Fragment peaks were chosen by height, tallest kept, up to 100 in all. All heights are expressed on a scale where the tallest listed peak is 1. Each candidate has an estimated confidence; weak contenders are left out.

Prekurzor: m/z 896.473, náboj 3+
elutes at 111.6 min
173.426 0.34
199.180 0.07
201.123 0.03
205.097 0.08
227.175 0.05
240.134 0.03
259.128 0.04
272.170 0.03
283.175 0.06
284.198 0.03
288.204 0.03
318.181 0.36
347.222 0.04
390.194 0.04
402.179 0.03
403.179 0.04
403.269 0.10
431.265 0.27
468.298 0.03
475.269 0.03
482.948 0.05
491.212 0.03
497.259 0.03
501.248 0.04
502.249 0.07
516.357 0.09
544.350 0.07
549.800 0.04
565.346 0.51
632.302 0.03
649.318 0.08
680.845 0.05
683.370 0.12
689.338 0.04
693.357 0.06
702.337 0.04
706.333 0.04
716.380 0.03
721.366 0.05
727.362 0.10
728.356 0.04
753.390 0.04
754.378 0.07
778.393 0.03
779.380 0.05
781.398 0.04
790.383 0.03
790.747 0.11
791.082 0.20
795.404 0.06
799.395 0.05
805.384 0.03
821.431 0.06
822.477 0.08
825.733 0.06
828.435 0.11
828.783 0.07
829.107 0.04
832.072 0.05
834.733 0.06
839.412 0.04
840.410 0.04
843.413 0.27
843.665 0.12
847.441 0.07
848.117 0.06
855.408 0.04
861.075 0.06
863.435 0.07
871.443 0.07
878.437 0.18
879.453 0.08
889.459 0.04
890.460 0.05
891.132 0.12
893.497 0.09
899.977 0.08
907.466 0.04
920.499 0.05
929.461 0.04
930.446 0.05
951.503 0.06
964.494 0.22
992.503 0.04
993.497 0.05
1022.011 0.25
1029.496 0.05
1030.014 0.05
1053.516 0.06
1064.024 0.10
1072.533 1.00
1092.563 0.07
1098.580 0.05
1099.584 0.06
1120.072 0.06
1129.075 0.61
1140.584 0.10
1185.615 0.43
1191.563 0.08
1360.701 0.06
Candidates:
1. FGILITDESNRITEFEEKPPVPR: 99%
Formula: C121H191N31O38 | Theoretical neutral mass: 2686.3966 Da | Cleavages seen: 13 of 22 | Source protein: Putative glucose-1-phosphate adenylyltransferase (CLOSTASPAR_00764, C0CUS2) | Protein positions: 132-154 | Precursor neutral mass: 2686.397 Da | Order taken from the database: F1-G2, S9-E14, F15-E16, P20-V21, P22-R23
Annotated peaks: y18²⁺ (1072.533), y19²⁺ (1129.075), y5 (565.346), y20²⁺ (1185.615), b3 (318.181), b4 (431.265), y17²⁺ (1022.011), y16²⁺ (964.494), y20³⁺ 13C (791.082), y20³⁺ (790.747), y18-NH3²⁺ (1064.024), a4 (403.269), a5 (516.357), y15²⁺ (899.977), b2 (205.097), y7 (822.477), b8-H2O (871.443), internal IL-CO (199.180), y14-H2O²⁺ (847.441), b5 (544.350), y5²⁺ (283.175), y9 13C (1099.584), y19-H2O²⁺ (1120.072), b18-NH3²⁺ (1053.516), b14²⁺ (795.404), internal IL (227.175), y9 (1098.580), parent-H2O³⁺ (890.460), y6²⁺ (347.222), b8 (889.459), y9²⁺ (549.800), y4 (468.298), internal GIL (284.198), y2 (272.170)

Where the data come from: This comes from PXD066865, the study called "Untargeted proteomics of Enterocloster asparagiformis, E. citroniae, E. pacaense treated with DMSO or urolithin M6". Conditions of this sample: material: cell lysate; treatment: vehicle (DMSO); time: 4 h. Digestion: trypsin. Instrument | Orbitrap Fusion.